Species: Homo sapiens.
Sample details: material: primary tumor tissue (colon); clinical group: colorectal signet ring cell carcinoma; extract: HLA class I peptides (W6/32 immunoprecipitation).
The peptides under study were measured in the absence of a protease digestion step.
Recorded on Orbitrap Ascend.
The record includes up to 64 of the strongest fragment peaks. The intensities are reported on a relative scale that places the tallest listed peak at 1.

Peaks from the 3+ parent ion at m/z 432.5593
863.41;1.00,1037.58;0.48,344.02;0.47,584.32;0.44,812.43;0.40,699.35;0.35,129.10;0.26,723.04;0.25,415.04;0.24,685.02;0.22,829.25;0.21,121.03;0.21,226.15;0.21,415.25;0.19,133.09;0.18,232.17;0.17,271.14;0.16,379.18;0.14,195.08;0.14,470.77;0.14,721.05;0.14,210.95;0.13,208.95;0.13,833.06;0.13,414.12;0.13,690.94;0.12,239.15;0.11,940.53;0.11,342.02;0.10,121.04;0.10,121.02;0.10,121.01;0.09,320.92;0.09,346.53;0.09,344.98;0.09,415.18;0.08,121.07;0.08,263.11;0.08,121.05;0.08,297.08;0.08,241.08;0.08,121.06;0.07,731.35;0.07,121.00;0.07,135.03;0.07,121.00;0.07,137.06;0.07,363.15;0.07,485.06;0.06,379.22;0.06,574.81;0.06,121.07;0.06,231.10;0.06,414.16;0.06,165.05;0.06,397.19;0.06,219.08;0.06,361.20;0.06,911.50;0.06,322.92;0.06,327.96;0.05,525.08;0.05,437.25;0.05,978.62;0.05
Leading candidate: EEPKIDFRVY
Match confidence: 99%
Not ruled out: nothing close
Calculated monoisotopic mass: 1294.6558 Da
Precursor mass error: +0.2 ppm
Matched intensity: 24%
Backbone bonds with an ion: 6 of 9
Organism: Homo sapiens
Neutral mass: 1294.656 Da
Residues the ladder does not order: R8-Y10
Ions assigned:
a2+: 231.10
b2-H2O+: 241.08
y8+++: 346.53
y3+: 437.25
y7++: 470.77
y9-H2O++: 574.81
y4+: 584.32
y5+: 699.35
y6+: 812.43
y7+: 940.53
y8+: 1037.58